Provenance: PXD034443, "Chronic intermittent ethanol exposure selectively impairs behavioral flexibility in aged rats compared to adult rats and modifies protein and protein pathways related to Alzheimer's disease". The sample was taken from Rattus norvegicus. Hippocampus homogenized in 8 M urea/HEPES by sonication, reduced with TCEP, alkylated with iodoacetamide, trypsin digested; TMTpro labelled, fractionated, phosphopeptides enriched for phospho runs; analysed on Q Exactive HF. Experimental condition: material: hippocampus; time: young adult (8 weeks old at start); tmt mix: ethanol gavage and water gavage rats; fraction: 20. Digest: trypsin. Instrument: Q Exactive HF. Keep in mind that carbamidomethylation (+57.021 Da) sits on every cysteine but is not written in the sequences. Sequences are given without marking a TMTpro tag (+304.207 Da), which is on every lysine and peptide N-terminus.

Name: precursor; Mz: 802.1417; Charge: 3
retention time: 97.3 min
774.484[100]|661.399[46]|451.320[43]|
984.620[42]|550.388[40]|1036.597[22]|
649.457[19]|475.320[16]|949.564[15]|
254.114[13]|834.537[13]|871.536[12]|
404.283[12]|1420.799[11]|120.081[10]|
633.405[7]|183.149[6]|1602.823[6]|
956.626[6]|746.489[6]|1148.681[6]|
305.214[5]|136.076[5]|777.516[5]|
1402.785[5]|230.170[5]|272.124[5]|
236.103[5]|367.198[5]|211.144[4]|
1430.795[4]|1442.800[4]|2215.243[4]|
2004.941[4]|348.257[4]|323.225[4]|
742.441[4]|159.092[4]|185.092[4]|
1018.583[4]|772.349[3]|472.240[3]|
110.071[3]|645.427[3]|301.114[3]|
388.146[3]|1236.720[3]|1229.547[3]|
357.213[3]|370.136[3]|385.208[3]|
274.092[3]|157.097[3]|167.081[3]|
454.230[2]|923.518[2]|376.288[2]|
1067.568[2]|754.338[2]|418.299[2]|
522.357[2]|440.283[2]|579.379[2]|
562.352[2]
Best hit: VAWLPLPSSLSN[Deamidated]GQVVK
Estimated confidence: 0.99
Modifications: deamidation on N12 | Intensity explained: 82% | Backbone bonds with an ion: 14 of 16 | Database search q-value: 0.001 | Order taken from the database: P7-S8, S9-L10
Annotated peaks: 774.484 is b4, 661.399 is b3, 451.320 is y1, 984.620 is b6, 550.388 is y2, 1036.597 is y7, 649.457 is y3, 475.320 is b2, 949.564 is y6, 254.114 is int(PSS-H2O), 834.537 is y5, 871.536 is b5, 404.283 is b1, 1420.799 is y11, 633.405 is a3, 183.149 is int(LP-CO), 956.626 is a6, 746.489 is a4, 305.214 is whole tag, 777.516 is y4, 1402.785 is y11-H2O, 272.124 is int(PSS), 211.144 is int(LP), 159.092 is imm W, 185.092 is int(PS), 1018.583 is y7-H2O, 472.240 is int(PSSLS), 301.114 is int(N[Deamidated]GQ), 388.146 is int(SN[Deamidated]GQ), 1236.720 is y9, 385.208 is int(LPSS), 157.097 is int(PS-CO), 167.081 is int(PS-H2O), 376.288 is a1